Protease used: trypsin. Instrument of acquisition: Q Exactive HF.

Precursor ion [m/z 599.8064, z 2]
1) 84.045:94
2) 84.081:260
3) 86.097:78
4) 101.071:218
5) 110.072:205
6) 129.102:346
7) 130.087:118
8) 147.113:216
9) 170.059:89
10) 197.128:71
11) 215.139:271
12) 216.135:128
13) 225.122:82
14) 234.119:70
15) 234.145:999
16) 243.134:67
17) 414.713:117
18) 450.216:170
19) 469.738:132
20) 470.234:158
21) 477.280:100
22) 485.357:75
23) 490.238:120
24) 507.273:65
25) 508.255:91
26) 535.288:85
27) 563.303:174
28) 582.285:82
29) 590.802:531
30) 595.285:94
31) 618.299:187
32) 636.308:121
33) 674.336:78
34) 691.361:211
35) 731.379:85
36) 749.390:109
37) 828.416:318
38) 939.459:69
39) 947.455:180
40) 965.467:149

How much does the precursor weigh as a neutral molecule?
By the relation M = (m/z − 1.00728) × 2, M is 1197.598 Da.

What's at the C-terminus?
Lysine [K].

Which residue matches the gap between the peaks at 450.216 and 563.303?
The gap is 113.087, which matches leucine or isoleucine (L/I), residue mass 113.084.

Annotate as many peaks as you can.
84.05,immonium E-H2O
84.08,immonium K-NH3
86.10,immonium L/I
101.07,immonium Q
110.07,immonium H
129.10,y1-H2O
130.09,y1-NH3
147.11,y1
215.14,a2
216.14,y2-H2O
225.12,b2-H2O
234.15,y2
243.13,b2
414.71,y7++
450.22,y4
469.74,y8-H2O++
470.23,y8-NH3++
490.24,b4-H2O
508.26,b4
535.29,y9++
563.30,y5
590.80,prec-H2O++
618.30,b5-H2O
636.31,b5
674.34,y6-NH3
691.36,y6
731.38,b6-H2O
749.39,b6
828.42,y7
939.46,y8-NH3
947.46,b8-H2O
965.47,b8

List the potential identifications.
{"ELQHQLTDSK": "high, 99%"}

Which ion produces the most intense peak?
The ion y2 accounts for m/z 234.145: the last 2 residues (SK), charge 1+.

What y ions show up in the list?
y1, y2, y4, y5, y6, y7 and y9.

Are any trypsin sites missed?
None present.